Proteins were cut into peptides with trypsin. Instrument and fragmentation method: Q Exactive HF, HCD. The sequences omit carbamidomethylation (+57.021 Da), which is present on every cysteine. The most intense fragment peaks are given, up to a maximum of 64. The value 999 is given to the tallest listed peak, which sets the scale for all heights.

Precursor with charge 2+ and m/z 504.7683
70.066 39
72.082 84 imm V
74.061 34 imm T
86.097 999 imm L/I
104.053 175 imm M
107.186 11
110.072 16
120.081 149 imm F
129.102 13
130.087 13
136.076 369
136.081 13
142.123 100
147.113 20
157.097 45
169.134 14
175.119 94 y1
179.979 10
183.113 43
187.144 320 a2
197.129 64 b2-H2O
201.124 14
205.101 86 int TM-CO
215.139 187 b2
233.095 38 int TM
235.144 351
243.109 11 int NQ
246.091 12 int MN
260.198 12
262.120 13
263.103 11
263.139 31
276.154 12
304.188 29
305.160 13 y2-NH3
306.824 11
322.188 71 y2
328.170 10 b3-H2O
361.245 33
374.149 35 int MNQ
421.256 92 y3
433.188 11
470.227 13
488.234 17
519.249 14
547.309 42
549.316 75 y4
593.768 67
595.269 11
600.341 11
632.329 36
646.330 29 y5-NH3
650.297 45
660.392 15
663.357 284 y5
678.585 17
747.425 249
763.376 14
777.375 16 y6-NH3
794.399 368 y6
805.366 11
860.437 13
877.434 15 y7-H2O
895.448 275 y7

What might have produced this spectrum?
ITMNQVFR (prob. 0.99)
Likely interfering peptide: YVSLADTIK (2+, m/z 505.28): y1 147.113, y2 260.198, b2 263.139, y3 361.245, y5 547.309, y6 660.392, y7 747.425